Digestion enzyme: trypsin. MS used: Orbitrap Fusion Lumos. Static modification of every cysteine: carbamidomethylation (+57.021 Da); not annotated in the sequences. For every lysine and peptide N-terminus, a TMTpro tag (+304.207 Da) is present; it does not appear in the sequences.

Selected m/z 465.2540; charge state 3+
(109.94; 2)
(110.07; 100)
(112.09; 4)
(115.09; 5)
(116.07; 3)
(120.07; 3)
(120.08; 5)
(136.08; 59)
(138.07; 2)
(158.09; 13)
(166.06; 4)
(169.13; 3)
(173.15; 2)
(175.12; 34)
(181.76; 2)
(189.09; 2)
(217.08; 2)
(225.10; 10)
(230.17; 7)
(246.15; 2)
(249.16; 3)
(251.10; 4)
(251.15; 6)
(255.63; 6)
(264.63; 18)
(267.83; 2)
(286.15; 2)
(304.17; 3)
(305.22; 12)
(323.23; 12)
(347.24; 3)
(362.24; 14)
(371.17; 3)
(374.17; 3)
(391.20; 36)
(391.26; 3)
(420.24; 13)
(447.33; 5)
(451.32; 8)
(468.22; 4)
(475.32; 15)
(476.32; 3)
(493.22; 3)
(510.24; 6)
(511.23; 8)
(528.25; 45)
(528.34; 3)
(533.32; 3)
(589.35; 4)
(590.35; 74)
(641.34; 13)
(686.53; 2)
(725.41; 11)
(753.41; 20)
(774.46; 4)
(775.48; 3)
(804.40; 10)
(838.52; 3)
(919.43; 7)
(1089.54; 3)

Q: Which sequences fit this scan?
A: GLDYLHSER, probability 99%

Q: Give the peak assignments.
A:
110.07 imm. H
112.09 imm. R-NH3
136.08 imm. Y
158.09 y1-NH3
175.12 y1
189.09 int SE-CO
217.08 int SE
225.10 int HS
251.15 int LH
255.63 y4-H2O++
264.63 y4++
304.17 y2
305.22 tag ion
362.24 b1
374.17 y3-NH3
391.20 y3
447.33 a2
475.32 b2
510.24 y4-H2O
511.23 y4-NH3
528.25 y4
590.35 b3
641.34 y5
753.41 b4
804.40 y6
919.43 y7

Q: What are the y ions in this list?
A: y1, y2, y3, y4, y5, y6 and y7.

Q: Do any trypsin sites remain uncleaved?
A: Zero missed sites.

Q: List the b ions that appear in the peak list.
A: b1, b2, b3 and b4.